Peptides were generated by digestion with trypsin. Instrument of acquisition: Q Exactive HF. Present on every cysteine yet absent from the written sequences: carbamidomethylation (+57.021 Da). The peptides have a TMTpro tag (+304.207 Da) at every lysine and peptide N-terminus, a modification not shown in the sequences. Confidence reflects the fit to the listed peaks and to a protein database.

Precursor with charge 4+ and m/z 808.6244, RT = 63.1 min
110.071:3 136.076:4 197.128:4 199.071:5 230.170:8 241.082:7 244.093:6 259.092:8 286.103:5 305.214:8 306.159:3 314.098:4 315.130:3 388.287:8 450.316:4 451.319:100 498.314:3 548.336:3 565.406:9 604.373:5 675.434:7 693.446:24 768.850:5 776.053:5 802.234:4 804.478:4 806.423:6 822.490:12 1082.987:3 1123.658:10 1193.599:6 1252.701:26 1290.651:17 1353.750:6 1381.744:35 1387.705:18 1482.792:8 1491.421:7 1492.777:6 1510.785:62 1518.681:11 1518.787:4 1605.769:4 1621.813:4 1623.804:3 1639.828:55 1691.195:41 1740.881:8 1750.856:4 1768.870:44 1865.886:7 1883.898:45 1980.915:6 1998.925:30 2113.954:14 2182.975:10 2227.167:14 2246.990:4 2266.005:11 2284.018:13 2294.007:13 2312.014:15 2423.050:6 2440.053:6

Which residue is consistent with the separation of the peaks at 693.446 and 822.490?
They sit 129.044 apart, and that matches glutamate (E) (residue mass 129.043).

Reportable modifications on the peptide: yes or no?
Yes. Mods: phosphorylation on S14.

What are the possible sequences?
KGAEEEEEEEDDDS[Phospho]EEEIK 99%

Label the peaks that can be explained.
451.319 [y1], 1510.785 [b8], 1639.828 [b9], 1883.898 [b11], 1768.870 [b10], 1381.744 [b7], 1998.925 [b12], 1252.701 [b6], 693.446 [y3], 2312.014 [b15-H3PO4], 2113.954 [b13], 822.490 [y4], 1123.658 [b5], 2182.975 [b14-H3PO4], 1482.792 [a8], 1740.881 [a10], 305.214 [intact tag], 259.092 [int(EE)], 675.434 [y3-H2O], 241.082 [int(EE-H2O)], 1865.886 [b11-H2O], 1980.915 [b12-H2O], 1353.750 [a7], 1492.777 [b8-H2O], 1750.856 [b10-H2O], 1621.813 [b9-H2O], 804.478 [y4-H2O]

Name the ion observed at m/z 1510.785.
m/z 1510.785 is due to b8, that is, the first 8 residues (KGAEEEEE), charge 1+.

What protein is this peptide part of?
Dematin actin binding protein (Dmtn, A0A8I6AT61), residues 213 to 231 (other genes whose proteins hold it: 1).

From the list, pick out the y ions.
y1, y3 and y4.